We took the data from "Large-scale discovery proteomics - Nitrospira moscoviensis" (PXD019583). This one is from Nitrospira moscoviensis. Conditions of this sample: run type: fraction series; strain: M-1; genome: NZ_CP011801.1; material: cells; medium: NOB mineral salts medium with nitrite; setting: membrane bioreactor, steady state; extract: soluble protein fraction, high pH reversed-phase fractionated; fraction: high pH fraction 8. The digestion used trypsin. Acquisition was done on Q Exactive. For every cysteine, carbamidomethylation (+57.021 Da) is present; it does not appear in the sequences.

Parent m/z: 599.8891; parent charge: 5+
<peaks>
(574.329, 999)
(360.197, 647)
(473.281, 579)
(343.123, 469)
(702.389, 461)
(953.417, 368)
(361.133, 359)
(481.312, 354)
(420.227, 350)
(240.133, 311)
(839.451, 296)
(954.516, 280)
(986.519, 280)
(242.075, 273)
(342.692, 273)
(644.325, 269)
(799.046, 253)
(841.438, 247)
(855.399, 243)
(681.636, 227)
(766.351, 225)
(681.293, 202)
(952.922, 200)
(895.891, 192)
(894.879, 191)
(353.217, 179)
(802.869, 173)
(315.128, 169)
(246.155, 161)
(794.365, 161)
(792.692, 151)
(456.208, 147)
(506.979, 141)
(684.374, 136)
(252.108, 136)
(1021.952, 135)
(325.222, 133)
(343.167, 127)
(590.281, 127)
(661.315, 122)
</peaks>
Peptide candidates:
1. DSGTIKPAAIHNGEGTCHYFHQTINAR (99%)
Mods: only the fixed ones
Molecular formula: C128H195N41O41S
Monoisotopic mass: 2994.4155 Da
Precursor error: -2.1 ppm
Cleavages seen: 15 of 26
Order taken from the database: D1-T4, I5-P7, G13-E14, G15-C17, H18-Y19, A26-R27
Matched peaks: 240.133 -> internal PAA | 242.075 -> b3-H2O | 246.155 -> y2 | 252.108 -> internal HN | 342.692 -> y6-H2O^2 | 343.123 -> b4-H2O | 343.167 -> y3-NH3 | 353.217 -> internal PAAI | 360.197 -> y3 | 361.133 -> b4 | 420.227 -> y7^2 | 456.208 -> b5-H2O | 473.281 -> y4 | 574.329 -> y5 | 681.293 -> y17^3 | 684.374 -> y6-H2O | 702.389 -> y6 | 766.351 -> y20^3 | 794.365 -> y13-NH3^2 | 802.869 -> y13^2 | 839.451 -> y7 | 841.438 -> b9 | 855.399 -> b17^2 | 895.891 -> y15^2 | 952.922 -> y16^2 | 953.417 -> y16^2 13C | 954.516 -> b10 | 986.519 -> y8